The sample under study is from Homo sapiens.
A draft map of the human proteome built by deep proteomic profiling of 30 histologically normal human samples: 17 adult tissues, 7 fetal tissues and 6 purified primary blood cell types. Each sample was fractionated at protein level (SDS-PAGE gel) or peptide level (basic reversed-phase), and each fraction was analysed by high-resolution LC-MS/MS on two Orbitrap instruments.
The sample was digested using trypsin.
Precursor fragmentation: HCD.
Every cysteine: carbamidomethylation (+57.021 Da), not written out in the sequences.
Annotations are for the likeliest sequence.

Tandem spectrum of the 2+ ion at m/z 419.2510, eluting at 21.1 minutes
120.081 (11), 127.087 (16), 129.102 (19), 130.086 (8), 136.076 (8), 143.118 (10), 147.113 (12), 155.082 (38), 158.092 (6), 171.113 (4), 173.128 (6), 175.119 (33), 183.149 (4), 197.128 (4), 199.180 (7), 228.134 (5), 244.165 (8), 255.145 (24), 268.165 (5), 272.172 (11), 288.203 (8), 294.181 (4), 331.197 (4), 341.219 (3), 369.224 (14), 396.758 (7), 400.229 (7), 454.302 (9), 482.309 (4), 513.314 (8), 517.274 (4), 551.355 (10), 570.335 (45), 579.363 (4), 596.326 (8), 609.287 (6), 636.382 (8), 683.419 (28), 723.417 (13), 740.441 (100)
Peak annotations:
m/z 175.119: y1
m/z 272.172: y2
m/z 400.229: y3
m/z 513.314: y4
m/z 570.335: y5
m/z 683.419: y6
m/z 740.441: y7
m/z 155.082: b2
m/z 268.165: b3
m/z 158.092: y1-NH3
m/z 255.145: y2-NH3
m/z 723.417: y7-NH3
m/z 127.087: a2
m/z 143.118: internal GL-CO
m/z 171.113: internal GL
m/z 228.134: internal GLG
m/z 341.219: internal GLGL
Suggested sequence: PGLGLQPR
Est. probability: 0.99
Formula: C37H64N12O10
Error: +0.7 ppm
Share of listed intensity explained: 67%
Bonds covered: 7 of 7
Protein's organism: Homo sapiens
Stretches of unproven order: none